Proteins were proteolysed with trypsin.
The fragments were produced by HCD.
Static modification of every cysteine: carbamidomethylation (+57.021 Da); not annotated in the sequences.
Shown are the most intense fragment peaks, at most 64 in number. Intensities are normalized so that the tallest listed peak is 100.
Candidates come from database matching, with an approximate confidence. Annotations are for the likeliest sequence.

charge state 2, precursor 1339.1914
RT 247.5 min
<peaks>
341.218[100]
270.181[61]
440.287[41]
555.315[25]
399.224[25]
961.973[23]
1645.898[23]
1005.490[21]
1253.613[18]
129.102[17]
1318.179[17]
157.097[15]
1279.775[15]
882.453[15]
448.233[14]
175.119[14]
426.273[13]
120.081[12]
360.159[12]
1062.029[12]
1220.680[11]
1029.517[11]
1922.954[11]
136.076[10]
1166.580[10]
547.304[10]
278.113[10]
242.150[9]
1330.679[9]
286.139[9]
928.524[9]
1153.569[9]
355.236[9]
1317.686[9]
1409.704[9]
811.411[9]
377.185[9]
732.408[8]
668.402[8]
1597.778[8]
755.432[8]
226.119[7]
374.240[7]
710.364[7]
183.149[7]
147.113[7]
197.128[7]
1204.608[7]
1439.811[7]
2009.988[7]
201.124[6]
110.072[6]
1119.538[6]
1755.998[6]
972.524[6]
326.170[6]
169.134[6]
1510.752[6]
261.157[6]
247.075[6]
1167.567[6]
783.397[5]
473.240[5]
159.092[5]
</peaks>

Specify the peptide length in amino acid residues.
A total of 25 residues.

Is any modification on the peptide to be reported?
Yes. To be listed: carbamylation on the N-terminus.

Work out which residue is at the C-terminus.
Residue: arginine (R).

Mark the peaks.
175.119 = y1, 448.233 = y4, 547.304 = y5, 710.364 = y6, 811.411 = y7, 882.453 = y8, 1029.517 = y9, 1166.580 = y10, 1253.613 = y11, 1409.704 = y13, 1510.752 = y14, 1597.778 = y15, 1922.954 = y18, 961.973 = y18^2+, 2009.988 = y19, 1005.490 = y19^2+, 1062.029 = y20^2+, 1119.538 = y21^2+, 1204.608 = y23^2+, 157.097 = b1, 270.181 = b2, 341.218 = b3, 440.287 = b4, 555.315 = b5, 668.402 = b6, 755.432 = b7, 129.102 = a1, 1330.679 = p-NH3^2+, 169.134 = PV-CO internal, 197.128 = PV internal, 201.124 = IS internal, 242.150 = VAA internal, 286.139 = AVD internal, 326.170 = PVE internal, 399.224 = IAVD internal, 110.072 = imm(H), 120.081 = imm(F), 136.076 = imm(Y)

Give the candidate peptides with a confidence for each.
[Carbamyl]-LIAVDISPVESTGVSHFATYVAAMR
Estimated confidence: 0.99
Other contenders: none

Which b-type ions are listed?
b1, b2, b3, b4, b5, b6 and b7.

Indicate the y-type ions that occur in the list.
y1, y4, y5, y6, y7, y8, y9, y10, y11, y13, y14, y15, y18, y19, y20, y21 and y23.